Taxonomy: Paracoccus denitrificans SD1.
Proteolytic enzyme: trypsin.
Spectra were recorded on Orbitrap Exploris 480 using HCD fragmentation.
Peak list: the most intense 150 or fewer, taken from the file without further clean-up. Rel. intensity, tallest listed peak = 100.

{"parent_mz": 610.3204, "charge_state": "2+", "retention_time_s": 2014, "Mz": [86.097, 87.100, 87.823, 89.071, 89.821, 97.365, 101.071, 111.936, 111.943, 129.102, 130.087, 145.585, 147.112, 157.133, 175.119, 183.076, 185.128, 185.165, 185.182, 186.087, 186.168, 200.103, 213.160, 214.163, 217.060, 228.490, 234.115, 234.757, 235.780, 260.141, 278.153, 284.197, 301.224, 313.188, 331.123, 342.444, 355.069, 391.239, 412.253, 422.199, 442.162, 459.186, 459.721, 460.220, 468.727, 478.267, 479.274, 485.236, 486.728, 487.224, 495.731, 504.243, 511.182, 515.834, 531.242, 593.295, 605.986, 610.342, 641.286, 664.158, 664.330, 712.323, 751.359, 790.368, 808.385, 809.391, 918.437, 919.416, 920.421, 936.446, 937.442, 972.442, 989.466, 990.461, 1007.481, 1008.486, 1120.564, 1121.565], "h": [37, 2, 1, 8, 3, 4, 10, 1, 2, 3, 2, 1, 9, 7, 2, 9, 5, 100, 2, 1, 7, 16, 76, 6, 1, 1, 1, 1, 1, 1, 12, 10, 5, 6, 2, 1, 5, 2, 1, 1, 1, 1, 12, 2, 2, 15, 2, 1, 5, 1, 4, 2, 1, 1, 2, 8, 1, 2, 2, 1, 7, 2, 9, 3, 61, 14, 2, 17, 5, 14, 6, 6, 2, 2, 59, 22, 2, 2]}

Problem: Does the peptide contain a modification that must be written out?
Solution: No reportable modification.

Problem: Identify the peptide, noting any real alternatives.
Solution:
1) VLAQGSADSIMK | 0.99

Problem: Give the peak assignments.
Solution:
* 185.165 = a2
* 213.160 = b2
* 808.385 = y8
* 1007.481 = y10
* 86.097 = imm. L/I
* 1008.486 = y10 iso1
* 919.416 = y9-NH3
* 200.103 = int(AQ)
* 478.267 = y4
* 809.391 = y8 iso1
* 936.446 = y9
* 278.153 = y2
* 459.721 = y9-H2O 2+
* 284.197 = b3
* 101.071 = imm. Q
* 751.359 = y7
* 147.112 = y1
* 593.295 = y5
* 157.133 = int(LA-CO)
* 186.168 = a2 iso1
* 664.330 = y6
* 214.163 = b2 iso1
* 937.442 = y9 iso1
* 313.188 = int(LAQ)
* 185.128 = int(LA)
* 920.421 = y9-NH3 iso1
* 495.731 = y10-NH3 2+
* 129.102 = y1-H2O
* 790.368 = y8-H2O
* 479.274 = y4 iso1
* 460.220 = y9-H2O 2+ iso1
* 1120.564 = y11
* 504.243 = y10 2+
* 468.727 = y9 2+
* 391.239 = y3
* 1121.565 = y11 iso1
* 130.087 = y1-NH3
* 918.437 = y9-H2O
* 990.461 = y10-NH3
* 989.466 = y10-H2O
* 87.100 = imm. L/I iso1
* 331.123 = int(GSAD)
* 260.141 = y2-H2O
* 412.253 = b4
* 186.087 = int(QG)

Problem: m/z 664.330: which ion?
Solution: Assignment for m/z 664.330: y6, i.e. the last 6 residues (ADSIMK), charge 1+.

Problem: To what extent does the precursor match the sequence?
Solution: Expected m/z 610.3212; deviation -1.3 ppm.